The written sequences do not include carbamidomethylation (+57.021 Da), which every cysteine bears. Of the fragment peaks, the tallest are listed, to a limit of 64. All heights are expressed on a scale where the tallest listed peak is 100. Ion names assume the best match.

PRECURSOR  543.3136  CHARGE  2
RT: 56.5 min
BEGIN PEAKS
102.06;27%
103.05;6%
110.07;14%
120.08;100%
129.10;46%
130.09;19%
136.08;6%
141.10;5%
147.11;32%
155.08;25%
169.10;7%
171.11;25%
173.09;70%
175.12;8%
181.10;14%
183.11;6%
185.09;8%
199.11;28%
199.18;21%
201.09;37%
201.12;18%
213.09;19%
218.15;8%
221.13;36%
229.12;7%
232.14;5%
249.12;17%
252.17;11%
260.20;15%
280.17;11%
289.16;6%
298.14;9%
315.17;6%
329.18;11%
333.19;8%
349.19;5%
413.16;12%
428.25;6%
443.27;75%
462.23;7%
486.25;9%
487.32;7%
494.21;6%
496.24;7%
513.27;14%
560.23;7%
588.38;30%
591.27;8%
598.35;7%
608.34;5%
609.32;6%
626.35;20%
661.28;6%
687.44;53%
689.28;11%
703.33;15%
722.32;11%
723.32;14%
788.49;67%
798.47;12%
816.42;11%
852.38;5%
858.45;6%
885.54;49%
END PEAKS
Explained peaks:
147.11	y1 +K
260.20	y2 +L
487.32	y4 +NI
687.44	y6 +VT
788.49	y7 +T
885.54	y8 +P
443.27	y8(2+)
201.09	b2 +AE
298.14	b3 +P
129.10	y1-H2O
130.09	y1-NH3
173.09	a2
315.17	internal-VTN
329.18	internal-TNI
428.25	internal-VTNI
513.27	internal-PTVTN
626.35	internal-PTVTNI
102.06	E immonium
Leading candidate: AEPTVTNILK (confidence 0.99)
Chemical formula: C48H84N12O16 | Precursor mass error: -0.2 ppm | Organism: Homo sapiens

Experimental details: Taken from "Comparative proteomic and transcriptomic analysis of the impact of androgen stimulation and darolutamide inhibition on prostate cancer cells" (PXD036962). Organism: Homo sapiens. Digested with trypsin. Precursors were fragmented using HCD; instrument: Q Exactive Plus.